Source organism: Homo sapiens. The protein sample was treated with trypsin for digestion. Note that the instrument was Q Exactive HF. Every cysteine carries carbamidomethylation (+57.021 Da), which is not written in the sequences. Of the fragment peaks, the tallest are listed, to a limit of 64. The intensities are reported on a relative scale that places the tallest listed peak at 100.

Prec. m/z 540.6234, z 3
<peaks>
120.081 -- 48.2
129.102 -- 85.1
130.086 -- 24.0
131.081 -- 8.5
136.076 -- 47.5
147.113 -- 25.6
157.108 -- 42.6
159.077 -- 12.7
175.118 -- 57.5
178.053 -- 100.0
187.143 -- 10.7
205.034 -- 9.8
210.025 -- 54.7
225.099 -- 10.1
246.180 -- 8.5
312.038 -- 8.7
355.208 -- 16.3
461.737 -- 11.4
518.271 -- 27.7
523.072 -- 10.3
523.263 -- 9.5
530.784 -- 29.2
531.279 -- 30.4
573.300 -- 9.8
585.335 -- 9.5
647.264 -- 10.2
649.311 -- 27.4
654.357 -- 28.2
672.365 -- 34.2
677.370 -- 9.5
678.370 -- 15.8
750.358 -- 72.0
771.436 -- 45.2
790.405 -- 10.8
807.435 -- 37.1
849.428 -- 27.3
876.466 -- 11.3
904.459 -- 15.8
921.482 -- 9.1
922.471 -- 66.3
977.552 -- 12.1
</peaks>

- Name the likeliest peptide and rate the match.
  1) KGQGTLSVVTMYHAK	99%

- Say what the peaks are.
  129.102 = y1-H2O | 750.358 = y6 | 136.076 = immonium Y | 771.436 = b8 | 672.365 = b7 | 654.357 = b7-H2O | 518.271 = y4 | 649.311 = y5 | 849.428 = y7 | 147.113 = y1 | 130.086 = y1-NH3 | 355.208 = y3 | 585.335 = b6